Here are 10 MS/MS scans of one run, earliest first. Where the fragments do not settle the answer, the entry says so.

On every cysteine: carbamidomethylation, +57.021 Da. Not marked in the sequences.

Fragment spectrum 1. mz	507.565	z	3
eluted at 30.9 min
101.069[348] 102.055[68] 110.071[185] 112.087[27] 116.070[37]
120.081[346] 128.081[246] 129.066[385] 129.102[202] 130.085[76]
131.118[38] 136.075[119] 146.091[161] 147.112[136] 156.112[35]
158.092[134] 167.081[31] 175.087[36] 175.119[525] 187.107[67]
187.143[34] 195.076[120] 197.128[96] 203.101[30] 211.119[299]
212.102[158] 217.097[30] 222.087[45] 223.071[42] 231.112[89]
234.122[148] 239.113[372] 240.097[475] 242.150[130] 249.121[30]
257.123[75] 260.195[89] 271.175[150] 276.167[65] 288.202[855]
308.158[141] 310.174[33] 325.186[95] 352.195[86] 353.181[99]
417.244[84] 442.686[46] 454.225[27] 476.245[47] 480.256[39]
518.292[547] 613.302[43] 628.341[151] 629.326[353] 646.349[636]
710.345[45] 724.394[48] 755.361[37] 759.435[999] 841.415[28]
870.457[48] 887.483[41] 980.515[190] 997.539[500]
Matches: {"QFQEM(+15.99)DIHAETR": "80%", "QQFEM(+15.99)DIHAETR": "10%"}
Peak annotations (top candidate): 175.119 -> y1 | 276.167 -> y2 | 476.245 -> y4 | 613.302 -> y5 | 841.415 -> y7 | 158.092 -> y1-NH3 | 101.069 -> a1 | 102.055 -> immonium E | 110.071 -> immonium H | 112.087 -> immonium R-NH3 | 120.081 -> immonium F
Probably co-isolated: QQLQTEIR (2+), giving 257.123 -> b2 | 288.202 -> y2 | 417.244 -> y3 | 518.292 -> y4 | 646.349 -> y5 | 759.435 -> y6

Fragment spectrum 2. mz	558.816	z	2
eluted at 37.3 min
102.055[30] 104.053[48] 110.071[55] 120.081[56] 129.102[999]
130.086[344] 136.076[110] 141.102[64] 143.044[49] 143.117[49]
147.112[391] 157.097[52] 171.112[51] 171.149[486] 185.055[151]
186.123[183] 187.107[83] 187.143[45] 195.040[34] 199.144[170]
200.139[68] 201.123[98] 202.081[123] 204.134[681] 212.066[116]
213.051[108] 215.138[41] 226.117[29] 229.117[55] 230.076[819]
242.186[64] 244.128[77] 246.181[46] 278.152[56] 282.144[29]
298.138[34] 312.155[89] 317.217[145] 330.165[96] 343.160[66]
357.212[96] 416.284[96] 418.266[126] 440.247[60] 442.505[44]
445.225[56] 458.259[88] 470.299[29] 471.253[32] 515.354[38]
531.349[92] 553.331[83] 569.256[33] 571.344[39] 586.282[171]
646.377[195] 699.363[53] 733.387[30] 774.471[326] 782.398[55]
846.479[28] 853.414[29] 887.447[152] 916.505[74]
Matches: {"DNIKDITIGK": "99%"}
Formula: C48H85N13O17; Theoretical neutral mass: 1115.6186 Da; Residues whose order the peaks leave open: D1-N2
Peak annotations: 147.112 -> y1 | 204.134 -> y2 | 317.217 -> y3 | 418.266 -> y4 | 531.349 -> y5 | 646.377 -> y6 | 774.471 -> y7 | 230.076 -> b2 | 343.160 -> b3 | 471.253 -> b4 | 586.282 -> b5 | 699.363 -> b6 | 129.102 -> y1-H2O | 130.086 -> y1-NH3 | 186.123 -> y2-H2O | 187.107 -> y2-NH3 | 212.066 -> b2-H2O | 213.051 -> b2-NH3 | 569.256 -> b5-NH3 | 782.398 -> b7-H2O | 202.081 -> a2 | 143.117 -> int. IG-CO | 171.112 -> int. IG | 187.143 -> int. IT-CO | 201.123 -> int. DI-CO | 215.138 -> int. IT | 229.117 -> int. DI | 242.186 -> int. IK | 244.128 -> int. KD | 312.155 -> int. DIT-H2O | 330.165 -> int. DIT | 357.212 -> int. IKD | 458.259 -> int. KDIT | 470.299 -> int. IKDI

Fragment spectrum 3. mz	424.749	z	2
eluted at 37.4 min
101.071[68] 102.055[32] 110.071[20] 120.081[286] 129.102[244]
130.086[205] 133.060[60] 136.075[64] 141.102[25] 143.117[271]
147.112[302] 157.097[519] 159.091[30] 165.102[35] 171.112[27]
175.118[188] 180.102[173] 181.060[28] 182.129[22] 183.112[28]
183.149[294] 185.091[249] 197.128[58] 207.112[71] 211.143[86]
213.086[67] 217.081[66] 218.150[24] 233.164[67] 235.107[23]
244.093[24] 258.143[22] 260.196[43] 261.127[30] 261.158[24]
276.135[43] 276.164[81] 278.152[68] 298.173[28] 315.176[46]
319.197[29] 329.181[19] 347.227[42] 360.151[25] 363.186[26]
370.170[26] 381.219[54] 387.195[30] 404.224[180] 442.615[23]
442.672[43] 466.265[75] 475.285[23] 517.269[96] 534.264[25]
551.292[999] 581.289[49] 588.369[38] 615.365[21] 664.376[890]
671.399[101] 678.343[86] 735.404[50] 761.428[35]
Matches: {"IM(+15.99)LQSIK": "90%"}
Formula: C37H69N9O11S; Theoretical neutral mass: 847.4837 Da; Residues whose order the peaks leave open: none
Peak annotations: 147.112 -> y1 | 260.196 -> y2 | 347.227 -> y3 | 475.285 -> y4 | 588.369 -> y5 | 735.404 -> y6 | 261.127 -> b2 | 129.102 -> y1-H2O | 130.086 -> y1-NH3 | 197.128 -> b2-CH4SO | 101.071 -> immonium Q
Probably co-isolated: SPLFQTR (2+), giving 175.118 -> y1 | 185.091 -> b2 | 276.164 -> y2 | 298.173 -> b3 | 404.224 -> y3 | 551.292 -> y4 | 664.376 -> y5 | 761.428 -> y6

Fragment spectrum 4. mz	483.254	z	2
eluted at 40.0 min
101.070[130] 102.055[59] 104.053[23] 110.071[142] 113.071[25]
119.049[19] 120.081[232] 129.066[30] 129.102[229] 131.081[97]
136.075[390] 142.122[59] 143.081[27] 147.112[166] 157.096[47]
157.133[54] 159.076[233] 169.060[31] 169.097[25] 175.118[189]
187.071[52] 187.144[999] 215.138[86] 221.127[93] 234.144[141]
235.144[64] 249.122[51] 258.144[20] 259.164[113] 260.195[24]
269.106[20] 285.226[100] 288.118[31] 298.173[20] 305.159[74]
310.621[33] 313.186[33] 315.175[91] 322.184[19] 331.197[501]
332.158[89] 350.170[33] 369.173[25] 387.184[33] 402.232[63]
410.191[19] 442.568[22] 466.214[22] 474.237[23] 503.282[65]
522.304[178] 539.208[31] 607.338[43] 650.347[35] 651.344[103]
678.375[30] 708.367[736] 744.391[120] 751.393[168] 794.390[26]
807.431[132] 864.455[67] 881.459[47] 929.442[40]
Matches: {"TGVGETVFR": "99%"}
Formula: C42H68N12O14; Theoretical neutral mass: 964.4978 Da; Residues whose order the peaks leave open: T6-V7
Peak annotations: 175.118 -> y1 | 322.184 -> y2 | 522.304 -> y4 | 651.344 -> y5 | 708.367 -> y6 | 807.431 -> y7 | 864.455 -> y8 | 159.076 -> b2 | 258.144 -> b3 | 305.159 -> y2-NH3 | 131.081 -> a2 | 288.118 -> int. GET | 387.184 -> int. VGET | 102.055 -> immonium E | 120.081 -> immonium F
Probably co-isolated: TLTFTAPSK (2+), giving 147.112 -> y1 | 215.138 -> b2 | 234.144 -> y2 | 331.197 -> y3 | 402.232 -> y4 | 503.282 -> y5 | 650.347 -> y6 | 751.393 -> y7

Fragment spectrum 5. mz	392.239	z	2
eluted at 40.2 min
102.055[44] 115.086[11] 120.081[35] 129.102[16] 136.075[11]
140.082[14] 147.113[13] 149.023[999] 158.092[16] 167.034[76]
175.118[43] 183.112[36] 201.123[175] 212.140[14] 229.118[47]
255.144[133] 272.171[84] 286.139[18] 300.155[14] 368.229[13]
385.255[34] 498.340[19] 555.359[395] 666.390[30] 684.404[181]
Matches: {"VEGLLPR": "99%"}
Formula: C35H62N10O10; Theoretical neutral mass: 782.4650 Da; Residues whose order the peaks leave open: none
Peak annotations: 175.118 -> y1 | 272.171 -> y2 | 385.255 -> y3 | 498.340 -> y4 | 555.359 -> y5 | 684.404 -> y6 | 229.118 -> b2 | 286.139 -> b3 | 158.092 -> y1-NH3 | 255.144 -> y2-NH3 | 368.229 -> y3-NH3 | 666.390 -> y6-H2O | 201.123 -> a2 | 300.155 -> int. EGL | 102.055 -> immonium E

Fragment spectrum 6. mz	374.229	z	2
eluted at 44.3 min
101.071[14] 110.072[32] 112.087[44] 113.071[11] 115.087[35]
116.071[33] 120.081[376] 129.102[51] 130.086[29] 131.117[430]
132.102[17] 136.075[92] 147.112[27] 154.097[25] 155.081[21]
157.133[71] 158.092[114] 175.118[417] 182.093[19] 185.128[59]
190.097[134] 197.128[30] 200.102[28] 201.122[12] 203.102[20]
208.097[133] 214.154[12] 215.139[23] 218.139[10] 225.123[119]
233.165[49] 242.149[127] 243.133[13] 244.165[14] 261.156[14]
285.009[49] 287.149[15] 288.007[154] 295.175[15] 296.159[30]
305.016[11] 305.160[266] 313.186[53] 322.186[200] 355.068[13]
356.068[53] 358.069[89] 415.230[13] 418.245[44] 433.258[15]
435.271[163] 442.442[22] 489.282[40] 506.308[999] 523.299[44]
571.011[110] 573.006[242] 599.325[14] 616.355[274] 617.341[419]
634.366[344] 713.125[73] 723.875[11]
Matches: {"LGAAFRL": "95%"}
Formula: C35H58N10O8; Theoretical neutral mass: 746.4439 Da; Residues whose order the peaks leave open: G2-A3, F5-R6
Peak annotations: 132.102 -> y1 | 435.271 -> y3 | 506.308 -> y4 | 634.366 -> y6 | 242.149 -> b3 | 313.186 -> b4 | 616.355 -> b6 | 418.245 -> y3-NH3 | 489.282 -> y4-NH3 | 617.341 -> y6-NH3 | 295.175 -> b4-H2O | 599.325 -> b6-NH3 | 214.154 -> a3 | 200.102 -> int. GAA | 112.087 -> immonium R-NH3 | 120.081 -> immonium F

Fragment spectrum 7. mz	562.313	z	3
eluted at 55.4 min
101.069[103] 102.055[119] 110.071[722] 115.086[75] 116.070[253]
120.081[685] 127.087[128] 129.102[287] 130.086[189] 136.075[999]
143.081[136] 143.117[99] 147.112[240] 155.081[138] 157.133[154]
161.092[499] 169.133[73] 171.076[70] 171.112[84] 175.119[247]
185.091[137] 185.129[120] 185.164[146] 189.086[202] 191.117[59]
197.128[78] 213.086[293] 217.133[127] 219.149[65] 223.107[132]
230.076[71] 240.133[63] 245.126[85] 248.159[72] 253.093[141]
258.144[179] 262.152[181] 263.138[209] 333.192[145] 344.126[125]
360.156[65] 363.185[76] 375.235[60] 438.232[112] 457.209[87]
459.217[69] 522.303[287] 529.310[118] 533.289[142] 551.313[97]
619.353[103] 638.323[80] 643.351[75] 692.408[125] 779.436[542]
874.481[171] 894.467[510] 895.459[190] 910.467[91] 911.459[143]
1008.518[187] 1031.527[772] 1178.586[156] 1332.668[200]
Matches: {"KEQLTSELINPVWK": "90%"}
Formula: C77H125N19O23; Theoretical neutral mass: 1683.9196 Da; Residues whose order the peaks leave open: K1-E2, Q3-I9, P11-V12
Peak annotations: 147.112 -> y1 | 333.192 -> y2 | 529.310 -> y4 | 643.351 -> y5 | 258.144 -> b2 | 129.102 -> y1-H2O | 130.086 -> y1-NH3 | 240.133 -> b2-H2O | 185.091 -> b3-NH3++ | 101.069 -> immonium Q | 102.055 -> immonium E
Probably co-isolated: TSYGPFHDSGIFISR (3+), giving 175.119 -> y1 | 189.086 -> b2 | 262.152 -> y2 | 375.235 -> y3 | 522.303 -> y4 | 692.408 -> y6 | 779.436 -> y7 | 894.467 -> y8 | 1031.527 -> y9 | 1178.586 -> y10 | 1332.668 -> y12

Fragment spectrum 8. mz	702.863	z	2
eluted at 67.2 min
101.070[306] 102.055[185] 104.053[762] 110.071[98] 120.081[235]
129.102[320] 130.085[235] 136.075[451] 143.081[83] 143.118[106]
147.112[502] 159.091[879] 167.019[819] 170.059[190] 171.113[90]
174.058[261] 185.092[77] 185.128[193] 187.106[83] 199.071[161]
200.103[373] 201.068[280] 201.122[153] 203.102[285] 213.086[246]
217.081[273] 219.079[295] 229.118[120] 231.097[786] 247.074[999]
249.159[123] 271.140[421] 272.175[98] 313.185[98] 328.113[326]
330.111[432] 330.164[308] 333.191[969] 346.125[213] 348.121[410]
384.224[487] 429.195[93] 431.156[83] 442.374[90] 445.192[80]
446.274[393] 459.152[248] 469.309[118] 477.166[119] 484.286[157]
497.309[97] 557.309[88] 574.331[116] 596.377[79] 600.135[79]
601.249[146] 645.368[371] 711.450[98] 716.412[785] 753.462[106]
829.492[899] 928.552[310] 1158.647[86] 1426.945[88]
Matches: {"MDTEVLAAQLWK": "99%"}
Formula: C63H101N15O19S; Theoretical neutral mass: 1403.7119 Da; Residues whose order the peaks leave open: M1-D2
Peak annotations: 147.112 -> y1 | 333.191 -> y2 | 446.274 -> y3 | 574.331 -> y4 | 645.368 -> y5 | 716.412 -> y6 | 829.492 -> y7 | 928.552 -> y8 | 1158.647 -> y10 | 247.074 -> b2 | 348.121 -> b3 | 477.166 -> b4 | 129.102 -> y1-H2O | 130.085 -> y1-NH3 | 557.309 -> y4-NH3 | 330.111 -> b3-H2O | 459.152 -> b4-H2O | 219.079 -> a2 | 143.081 -> int. AA | 185.128 -> int. LA | 199.071 -> int. DT-H2O | 200.103 -> int. AQ | 201.122 -> int. EV-CO | 203.102 -> int. TE-CO | 213.086 -> int. TE-H2O | 217.081 -> int. DT | 229.118 -> int. EV | 231.097 -> int. TE | 271.140 -> int. AAQ | 313.185 -> int. AQL | 328.113 -> int. DTE-H2O | 330.164 -> int. TEV | 346.125 -> int. DTE | 384.224 -> int. LAAQ | 445.192 -> int. DTEV | 101.070 -> immonium Q | 102.055 -> immonium E | 104.053 -> immonium M | 159.091 -> immonium W

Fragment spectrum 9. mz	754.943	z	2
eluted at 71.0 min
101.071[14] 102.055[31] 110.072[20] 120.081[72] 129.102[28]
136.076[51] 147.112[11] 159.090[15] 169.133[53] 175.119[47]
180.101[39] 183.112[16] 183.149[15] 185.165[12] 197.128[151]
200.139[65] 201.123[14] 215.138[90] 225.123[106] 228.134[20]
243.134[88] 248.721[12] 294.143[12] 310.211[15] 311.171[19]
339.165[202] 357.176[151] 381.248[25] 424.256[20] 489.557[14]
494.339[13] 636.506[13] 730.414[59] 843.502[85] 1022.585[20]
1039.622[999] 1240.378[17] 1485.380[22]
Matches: {"ELNIPVIALSQVGR": "90%"}
Formula: C67H117N19O20; Theoretical neutral mass: 1507.8722 Da; Residues whose order the peaks leave open: E1-L2, P5-V6, A8-G13
Peak annotations: 175.119 -> y1 | 730.414 -> y7 | 843.502 -> y8 | 1039.622 -> y10 | 243.134 -> b2 | 357.176 -> b3 | 225.123 -> b2-H2O | 339.165 -> b3-H2O | 102.055 -> a1 | 215.138 -> a2 | 169.133 -> int. PV-CO | 183.112 -> int. LS-H2O | 197.128 -> int. PV | 200.139 -> int. LN-CO | 201.123 -> int. LS | 228.134 -> int. LN | 310.211 -> int. IPV | 381.248 -> int. PVIA | 424.256 -> int. NIPV | 101.071 -> immonium Q

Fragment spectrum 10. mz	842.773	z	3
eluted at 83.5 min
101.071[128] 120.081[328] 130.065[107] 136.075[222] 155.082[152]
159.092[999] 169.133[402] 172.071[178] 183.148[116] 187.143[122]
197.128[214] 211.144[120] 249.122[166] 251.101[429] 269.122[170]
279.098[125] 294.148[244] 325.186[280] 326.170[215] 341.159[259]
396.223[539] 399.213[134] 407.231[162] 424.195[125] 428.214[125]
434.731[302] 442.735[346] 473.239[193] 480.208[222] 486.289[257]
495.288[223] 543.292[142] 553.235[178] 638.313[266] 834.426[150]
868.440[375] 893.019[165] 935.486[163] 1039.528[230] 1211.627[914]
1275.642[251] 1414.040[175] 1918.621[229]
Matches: {"GNPVEFPLNAVIPGWTEGLQLM(+15.99)K": "90%"}
Formula: C116H180N28O33S; Theoretical neutral mass: 2525.2988 Da; Residues whose order the peaks leave open: G1-N2, V4-A10, V11-I12, P13-W15, E17-Q20, M22-K23
Peak annotations: 294.148 -> y2 | 407.231 -> y3 | 834.426 -> y7 | 935.486 -> y8 | 1275.642 -> y11 | 638.313 -> y11++ | 172.071 -> b2 | 269.122 -> b3 | 1039.528 -> b10 | 480.208 -> b5-NH3 | 325.186 -> int. PLN | 326.170 -> int. PVE | 341.159 -> int. PGW | 396.223 -> int. PLNA | 428.214 -> int. EGLQ | 473.239 -> int. PVEF | 495.288 -> int. PLNAV | 101.071 -> immonium Q | 120.081 -> immonium F | 159.092 -> immonium W

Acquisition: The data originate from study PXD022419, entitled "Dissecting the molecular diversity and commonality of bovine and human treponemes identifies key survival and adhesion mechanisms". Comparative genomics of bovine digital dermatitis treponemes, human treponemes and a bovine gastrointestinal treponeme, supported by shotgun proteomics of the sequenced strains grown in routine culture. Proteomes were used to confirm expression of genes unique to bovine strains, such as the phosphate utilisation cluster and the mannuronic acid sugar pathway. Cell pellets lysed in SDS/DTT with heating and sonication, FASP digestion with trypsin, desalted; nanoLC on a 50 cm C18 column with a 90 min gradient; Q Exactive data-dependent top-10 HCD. Sample details: material: cell pellet. Digestion: trypsin. Data acquired on Q Exactive.